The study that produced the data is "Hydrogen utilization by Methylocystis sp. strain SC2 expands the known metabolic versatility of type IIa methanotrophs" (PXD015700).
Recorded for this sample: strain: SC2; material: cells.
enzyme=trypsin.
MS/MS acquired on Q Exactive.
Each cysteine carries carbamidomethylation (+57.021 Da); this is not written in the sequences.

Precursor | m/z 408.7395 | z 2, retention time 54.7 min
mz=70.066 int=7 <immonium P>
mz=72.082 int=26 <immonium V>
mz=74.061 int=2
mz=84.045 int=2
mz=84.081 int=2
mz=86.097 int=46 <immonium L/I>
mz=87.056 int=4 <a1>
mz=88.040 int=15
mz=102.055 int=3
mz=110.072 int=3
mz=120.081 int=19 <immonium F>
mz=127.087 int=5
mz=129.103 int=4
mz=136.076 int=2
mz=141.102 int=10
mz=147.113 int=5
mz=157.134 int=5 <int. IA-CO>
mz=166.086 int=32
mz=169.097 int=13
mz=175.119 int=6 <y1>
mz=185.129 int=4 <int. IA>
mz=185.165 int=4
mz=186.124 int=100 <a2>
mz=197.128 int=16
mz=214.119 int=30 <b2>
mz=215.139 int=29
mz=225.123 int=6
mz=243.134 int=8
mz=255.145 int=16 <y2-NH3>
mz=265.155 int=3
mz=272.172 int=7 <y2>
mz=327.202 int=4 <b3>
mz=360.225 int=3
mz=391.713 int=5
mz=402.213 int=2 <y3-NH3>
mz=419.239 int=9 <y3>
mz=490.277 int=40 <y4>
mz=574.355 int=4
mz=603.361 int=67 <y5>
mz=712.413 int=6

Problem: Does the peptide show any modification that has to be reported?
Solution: No, none.

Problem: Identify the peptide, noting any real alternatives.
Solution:
* NVIAFPR - near certain

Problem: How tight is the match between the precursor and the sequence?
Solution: That is an error of -1.1 ppm, since the calculated m/z is 408.7400.

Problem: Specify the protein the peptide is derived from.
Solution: SDR family oxidoreductase (EHO51_09755, A0A3G8M723, Methylocystis rosea), residues 243 to 249.